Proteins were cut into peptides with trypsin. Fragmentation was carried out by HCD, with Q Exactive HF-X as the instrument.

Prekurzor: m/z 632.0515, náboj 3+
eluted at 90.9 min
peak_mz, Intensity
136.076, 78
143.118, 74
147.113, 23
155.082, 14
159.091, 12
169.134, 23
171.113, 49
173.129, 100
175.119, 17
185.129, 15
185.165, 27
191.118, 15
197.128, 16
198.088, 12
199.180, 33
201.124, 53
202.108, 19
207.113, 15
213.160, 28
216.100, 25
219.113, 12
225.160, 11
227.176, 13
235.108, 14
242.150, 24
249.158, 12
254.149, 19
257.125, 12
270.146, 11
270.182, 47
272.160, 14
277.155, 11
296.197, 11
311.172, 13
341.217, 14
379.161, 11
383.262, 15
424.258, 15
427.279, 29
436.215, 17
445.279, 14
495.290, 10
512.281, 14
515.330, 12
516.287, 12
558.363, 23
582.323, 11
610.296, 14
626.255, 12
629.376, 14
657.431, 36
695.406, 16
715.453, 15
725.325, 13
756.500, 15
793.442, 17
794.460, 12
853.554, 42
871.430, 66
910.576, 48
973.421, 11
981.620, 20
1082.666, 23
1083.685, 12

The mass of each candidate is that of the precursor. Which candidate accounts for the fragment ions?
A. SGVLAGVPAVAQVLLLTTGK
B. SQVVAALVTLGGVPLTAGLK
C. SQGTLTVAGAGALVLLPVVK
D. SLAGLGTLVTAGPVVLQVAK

It's D: SLAGLGTLVTAGPVVLQVAK.

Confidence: 0.99
Assignments:
ion	m/z
a2	173.129
b2	201.124
y9	910.576
y8	853.554
y6	657.431
y8++	427.279
int LAG	242.150
y5	558.363
y11	1082.666
y1	147.113
y10	981.620
b3-H2O	254.149
b8-H2O	695.406
b5-H2O	424.258
y7	756.500
y4	445.279
int VLQ	341.217
b3	272.160
b4-H2O	311.172
int PVV	296.197
b7-H2O	582.323